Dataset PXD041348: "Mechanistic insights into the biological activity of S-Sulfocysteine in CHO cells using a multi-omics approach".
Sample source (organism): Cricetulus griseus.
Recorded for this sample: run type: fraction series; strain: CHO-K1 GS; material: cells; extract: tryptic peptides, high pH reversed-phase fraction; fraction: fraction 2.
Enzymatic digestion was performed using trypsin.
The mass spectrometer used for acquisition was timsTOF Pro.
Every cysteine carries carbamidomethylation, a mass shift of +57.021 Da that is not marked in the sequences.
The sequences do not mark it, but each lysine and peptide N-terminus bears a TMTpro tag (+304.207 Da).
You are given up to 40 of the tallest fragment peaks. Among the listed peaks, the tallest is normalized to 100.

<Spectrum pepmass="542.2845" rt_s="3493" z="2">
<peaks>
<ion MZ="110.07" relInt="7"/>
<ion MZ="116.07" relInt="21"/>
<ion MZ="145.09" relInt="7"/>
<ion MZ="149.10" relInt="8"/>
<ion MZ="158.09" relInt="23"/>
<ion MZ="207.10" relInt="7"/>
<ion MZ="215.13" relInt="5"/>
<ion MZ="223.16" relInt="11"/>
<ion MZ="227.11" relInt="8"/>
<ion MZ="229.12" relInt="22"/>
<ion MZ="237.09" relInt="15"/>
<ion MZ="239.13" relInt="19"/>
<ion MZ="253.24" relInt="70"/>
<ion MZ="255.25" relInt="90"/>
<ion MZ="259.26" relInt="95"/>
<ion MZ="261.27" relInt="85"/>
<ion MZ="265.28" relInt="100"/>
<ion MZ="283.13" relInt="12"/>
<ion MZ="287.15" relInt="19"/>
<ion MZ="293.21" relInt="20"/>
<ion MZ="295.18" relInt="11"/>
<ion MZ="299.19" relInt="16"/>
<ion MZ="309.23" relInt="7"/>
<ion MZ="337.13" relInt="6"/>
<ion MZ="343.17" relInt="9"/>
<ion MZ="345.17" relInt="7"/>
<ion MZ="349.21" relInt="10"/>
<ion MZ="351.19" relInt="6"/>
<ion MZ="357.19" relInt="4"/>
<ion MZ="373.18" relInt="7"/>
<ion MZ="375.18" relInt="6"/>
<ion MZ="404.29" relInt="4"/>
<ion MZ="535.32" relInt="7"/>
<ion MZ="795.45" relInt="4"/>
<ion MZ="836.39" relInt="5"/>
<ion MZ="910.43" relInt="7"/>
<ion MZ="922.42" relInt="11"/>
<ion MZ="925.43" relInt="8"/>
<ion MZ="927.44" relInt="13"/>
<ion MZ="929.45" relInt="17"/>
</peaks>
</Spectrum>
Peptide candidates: {"VMMEGGR": 0.85, "something unlisted": 0.15}
Molecular formula: C38[13C]7H79N11[15N]2O13S2
Precursor mass error: +0.7 ppm
Explained intensity: 4%
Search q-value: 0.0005
Precursor neutral mass: 1082.554 Da
Order taken from the database: M3-R7
Annotated peaks: b1 = 404.29 | b2 = 535.32 | y1-NH3 = 158.09